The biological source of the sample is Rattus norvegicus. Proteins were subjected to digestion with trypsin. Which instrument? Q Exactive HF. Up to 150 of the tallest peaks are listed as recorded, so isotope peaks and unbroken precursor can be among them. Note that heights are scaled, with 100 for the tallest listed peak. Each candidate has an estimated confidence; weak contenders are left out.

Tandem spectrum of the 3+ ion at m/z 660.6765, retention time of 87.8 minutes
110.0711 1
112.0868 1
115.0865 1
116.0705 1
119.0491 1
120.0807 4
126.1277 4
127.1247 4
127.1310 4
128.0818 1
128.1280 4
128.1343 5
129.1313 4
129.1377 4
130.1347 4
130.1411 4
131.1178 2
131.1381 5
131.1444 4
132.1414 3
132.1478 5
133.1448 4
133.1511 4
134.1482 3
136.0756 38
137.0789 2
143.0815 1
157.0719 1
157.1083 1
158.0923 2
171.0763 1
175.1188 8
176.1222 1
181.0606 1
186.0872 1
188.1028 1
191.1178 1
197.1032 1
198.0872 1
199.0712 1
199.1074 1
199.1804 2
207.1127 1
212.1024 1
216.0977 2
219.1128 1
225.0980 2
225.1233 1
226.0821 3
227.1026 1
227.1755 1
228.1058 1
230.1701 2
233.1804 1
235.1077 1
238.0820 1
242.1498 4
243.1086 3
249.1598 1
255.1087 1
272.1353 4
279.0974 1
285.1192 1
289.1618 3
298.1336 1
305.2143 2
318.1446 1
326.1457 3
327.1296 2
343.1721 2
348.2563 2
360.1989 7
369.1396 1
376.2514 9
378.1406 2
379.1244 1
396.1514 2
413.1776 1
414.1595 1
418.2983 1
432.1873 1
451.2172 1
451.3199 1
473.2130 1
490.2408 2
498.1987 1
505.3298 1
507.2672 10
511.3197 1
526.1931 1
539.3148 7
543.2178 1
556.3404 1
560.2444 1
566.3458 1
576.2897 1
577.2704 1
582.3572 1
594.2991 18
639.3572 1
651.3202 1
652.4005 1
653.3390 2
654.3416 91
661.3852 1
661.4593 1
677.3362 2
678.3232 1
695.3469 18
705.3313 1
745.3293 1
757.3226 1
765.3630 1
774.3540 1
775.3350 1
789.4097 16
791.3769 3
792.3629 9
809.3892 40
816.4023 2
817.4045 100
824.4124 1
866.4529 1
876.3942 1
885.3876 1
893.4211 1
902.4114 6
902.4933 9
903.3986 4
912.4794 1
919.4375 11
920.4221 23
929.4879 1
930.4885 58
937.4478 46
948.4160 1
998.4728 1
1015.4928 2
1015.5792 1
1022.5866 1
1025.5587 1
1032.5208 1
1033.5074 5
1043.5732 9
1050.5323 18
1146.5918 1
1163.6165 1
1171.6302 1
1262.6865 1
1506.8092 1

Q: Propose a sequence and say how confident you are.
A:
- [TMTpro]-AYDYLIQNTSFANR: secure

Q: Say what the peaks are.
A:
y_1	175.1188
y_2	289.1618
y_3	360.1989
y_4	507.2672
y_5	594.2991
y_6	695.3469
y_7	809.3892
y_8	937.4478
y_9	1050.5323
y_10	1163.6165
b_1	376.2514
b_2	539.3148
b_3	654.3416
b_4	817.4045
b_5	930.4885
b_6	1043.5732
b_7	1171.6302
y_1-H2O	157.1083
y_1-NH3	158.0923
y_2-NH3	272.1353
y_3-NH3	343.1721
y_4-NH3	490.2408
y_5-H2O	576.2897
y_5-NH3	577.2704
y_6-H2O	677.3362
y_6-NH3	678.3232
y_7-H2O	791.3769
y_7-NH3	792.3629
y_8-H2O	919.4375
y_8-NH3	920.4221
y_9-H2O	1032.5208
y_9-NH3	1033.5074
y_10-NH3	1146.5918
b_5-H2O	912.4794
b_6-H2O	1025.5587
a_1	348.2563
a_2	511.3197
a_4	789.4097
a_5	902.4933
a_6	1015.5792
internal AN	186.0872
internal NT-CO	188.1028
internal FA-CO	191.1178
internal NT-H2O	198.0872
internal LI-CO	199.1804
internal SF-CO	207.1127
internal NT	216.0977
internal FA	219.1128
internal LI	227.1755
internal SF	235.1077
internal IQ	242.1498
internal QN	243.1086
internal YD	279.0974
immonium R-NH3	112.0868
immonium F	120.0807
immonium Y	136.0756
tag ion	305.2143
tag reporter	126.1277
tag reporter	127.1247
tag reporter	127.1310
tag reporter	128.1280
tag reporter	128.1343
tag reporter	129.1313
tag reporter	129.1377
tag reporter	130.1347
tag reporter	130.1411
tag reporter	131.1381
tag reporter	131.1444
tag reporter	132.1414
tag reporter	132.1478
tag reporter	133.1448
tag reporter	133.1511
tag reporter	134.1482
immonium Y iso1	137.0789
y_1 iso1	176.1222

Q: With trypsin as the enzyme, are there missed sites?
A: It has none.